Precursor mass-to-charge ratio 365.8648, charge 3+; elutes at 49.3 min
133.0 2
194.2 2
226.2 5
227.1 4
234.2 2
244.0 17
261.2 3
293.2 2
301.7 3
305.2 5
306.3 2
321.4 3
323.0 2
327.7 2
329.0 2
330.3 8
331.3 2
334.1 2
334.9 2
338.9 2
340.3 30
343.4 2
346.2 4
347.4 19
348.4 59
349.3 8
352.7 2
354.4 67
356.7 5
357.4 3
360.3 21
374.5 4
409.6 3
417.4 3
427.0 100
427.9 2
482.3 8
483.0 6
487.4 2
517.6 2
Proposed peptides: {"DQLHDLLNK": "98%"}
Modified residues: none
Chemical formula: C47H78N14O16
Theoretical neutral mass: 1094.5720 Da
Precursor mass error: +0.5 ppm
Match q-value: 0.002
Neutral mass: 1094.573 Da
Order taken from the database: D1-Q2, L3-L6, N8-K9
Peak identities:
* 226.2 = b2-H2O
* 244.0 = b2 or y4++
* 261.2 = y2
* 340.3 = b3-NH3
* 360.3 = precursor-H2O+++
* 374.5 = y3
* 427.0 = y7++

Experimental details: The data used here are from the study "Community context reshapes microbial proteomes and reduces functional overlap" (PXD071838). The enzyme used for digestion was trypsin. The peptide ions were fragmented by CID. Fragment tolerance: 0.5 m/z.